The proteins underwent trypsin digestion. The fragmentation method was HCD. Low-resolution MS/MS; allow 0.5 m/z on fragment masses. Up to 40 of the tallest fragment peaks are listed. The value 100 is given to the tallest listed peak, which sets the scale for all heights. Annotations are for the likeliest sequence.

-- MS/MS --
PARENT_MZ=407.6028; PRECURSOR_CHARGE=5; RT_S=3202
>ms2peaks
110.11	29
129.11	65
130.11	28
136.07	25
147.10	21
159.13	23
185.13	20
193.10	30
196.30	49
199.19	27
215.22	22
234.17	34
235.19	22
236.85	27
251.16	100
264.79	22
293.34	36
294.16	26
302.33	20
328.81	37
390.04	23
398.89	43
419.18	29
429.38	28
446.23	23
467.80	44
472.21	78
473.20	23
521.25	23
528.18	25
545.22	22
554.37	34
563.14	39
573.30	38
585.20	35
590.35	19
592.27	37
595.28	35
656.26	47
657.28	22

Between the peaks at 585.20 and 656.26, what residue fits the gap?
gap=71.06; residue=alanine (A); residue mass=71.04

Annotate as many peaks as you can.
147.10 y1 +K | 528.18 y4 +PHM[Oxidation] | 264.79 y4++ | 585.20 y5 +G | 293.34 y5++ | 656.26 y6 +A | 328.81 y6++ | 429.38 y11+++ | 467.80 y12+++ +D | 595.28 y17+++ | 251.16 b2 +LH | 419.18 b4 +PA | 129.11 y1-H2O | 545.22 b6-H2O | 563.14 y16+++ or b6 | 110.11 Imm-H | 159.13 Imm-W | 657.28 y6 iso1

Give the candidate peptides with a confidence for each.
LHPASGADSKDWLAGPHM[Oxidation]K
Probability: 0.99
Alternative assignments: nothing close

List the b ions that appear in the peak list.
b2 and b4.

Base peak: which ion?
The identity of the m/z 251.16 peak is b2: the first 2 residues (LH), charge 1+.